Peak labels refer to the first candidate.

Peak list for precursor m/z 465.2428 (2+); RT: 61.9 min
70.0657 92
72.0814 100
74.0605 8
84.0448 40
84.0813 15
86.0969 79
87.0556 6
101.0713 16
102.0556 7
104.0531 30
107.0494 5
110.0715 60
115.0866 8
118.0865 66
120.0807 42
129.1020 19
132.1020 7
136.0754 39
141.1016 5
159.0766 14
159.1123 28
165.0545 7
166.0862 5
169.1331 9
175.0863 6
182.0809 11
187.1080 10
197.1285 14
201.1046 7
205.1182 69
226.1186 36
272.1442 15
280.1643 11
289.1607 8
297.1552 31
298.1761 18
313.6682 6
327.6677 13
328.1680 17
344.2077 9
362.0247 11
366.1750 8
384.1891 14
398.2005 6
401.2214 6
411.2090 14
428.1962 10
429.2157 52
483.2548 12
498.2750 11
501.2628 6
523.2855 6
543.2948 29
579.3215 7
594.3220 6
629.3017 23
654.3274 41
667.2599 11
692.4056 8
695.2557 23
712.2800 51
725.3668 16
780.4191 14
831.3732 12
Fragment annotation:
118.0865,y1 +V
205.1182,y2 +S
501.2628,y5 +PQA
328.1680,b3 +MPV
429.2157,b4 +T
654.3274,b6 +PQ
725.3668,b7 +A
187.1080,y2-18
483.2548,y5-18
780.4191,y8-18
411.2090,b4-18
201.1046,a2
401.2214,a4
280.1643,int PVT-18
297.1552,int PQA
298.1761,int PVT
384.1891,int PQAS
398.2005,int TPQA
523.2855,int PVTPQ
594.3220,int PVTPQA
70.0657,imm(P)
72.0814,imm(V)
74.0605,imm(T)
84.0448,imm(Q-17)
101.0713,imm(Q)
104.0531,imm(M)
Best match: MPVTPQASV
Est. probability: 99%
Elemental formula: C40H68N10O13S; Calculated mass: 928.4688 Da; Precursor error: +2.4 ppm; Bonds covered: 5 of 8; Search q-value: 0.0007; Protein match: Serine/threonine-protein kinase D3 (PRKD3, O94806); Position in protein: 532-540; Protein's organism: Homo sapiens; Order not shown by the fragments: M1-V3, P5-Q6

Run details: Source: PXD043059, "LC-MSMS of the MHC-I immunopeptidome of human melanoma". Sample source (organism): Homo sapiens. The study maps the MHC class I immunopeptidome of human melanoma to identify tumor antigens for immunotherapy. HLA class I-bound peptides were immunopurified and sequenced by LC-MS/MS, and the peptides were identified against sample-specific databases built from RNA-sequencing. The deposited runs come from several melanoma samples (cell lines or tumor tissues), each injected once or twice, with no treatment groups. Experimental condition: extract: MHC class I immunoprecipitated peptides. No enzymatic digestion preceded the measurement of these peptides. MS instrument: orbitrap.